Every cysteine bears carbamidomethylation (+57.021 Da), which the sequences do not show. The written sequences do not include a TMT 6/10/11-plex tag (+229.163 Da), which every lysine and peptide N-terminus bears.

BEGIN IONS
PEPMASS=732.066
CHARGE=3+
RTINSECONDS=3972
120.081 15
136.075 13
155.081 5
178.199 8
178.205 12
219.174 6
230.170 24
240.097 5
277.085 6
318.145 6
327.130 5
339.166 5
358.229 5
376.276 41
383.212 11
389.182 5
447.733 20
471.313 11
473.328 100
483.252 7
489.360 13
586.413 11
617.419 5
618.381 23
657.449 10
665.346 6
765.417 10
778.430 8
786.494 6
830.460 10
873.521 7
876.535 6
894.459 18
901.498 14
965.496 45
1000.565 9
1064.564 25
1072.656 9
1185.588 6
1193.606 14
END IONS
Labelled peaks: 376.276 [y1+ +K], 473.328 [y2+ +P], 586.413 [y3+ +L], 657.449 [y4+ +A], 786.494 [y5+ +E], 873.521 [y6+ +S], 358.229 [b1+ +Q], 471.313 [b2+ +L], 618.381 [b3+ +F], 765.417 [b4+ +M[+15.9949]], 894.459 [b5+ +E], 965.496 [b6+ +A], 1064.564 [b7+ +V], 1193.606 [b8+ +E], 830.460 [b5-CH4SO+], 901.498 [b6-CH4SO+], 1000.565 [b7-CH4SO+], 277.085 [internal M[+15.9949]E], 120.081 [immonium F], 230.170 [intact tag]
Plausible peptides:
1. QLFM[+15.9949]EAVEQSEALPK, probability 99%
PTMs: oxidation on M4; Calculated monoisotopic mass: 2193.1757 Da; Explained intensity: 71%; Bond coverage: 14 of 14; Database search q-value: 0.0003; Protein match: Transport and Golgi organization 2 homolog (Tango2, P54797); Residues whose order the peaks leave open: none

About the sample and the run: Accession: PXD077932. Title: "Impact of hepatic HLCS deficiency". The sample comes from Mus musculus. Recorded for this sample: run type: fraction series; material: liver; genotype: Hlcs floxed; time: 24 h fasted; tmt mix: eGFP-injected control and iCre-injected Hlcs liver knockout; fraction: 3. Proteins were digested with trypsin. Peptides were fragmented with HCD and the spectra were recorded on Orbitrap Fusion Lumos.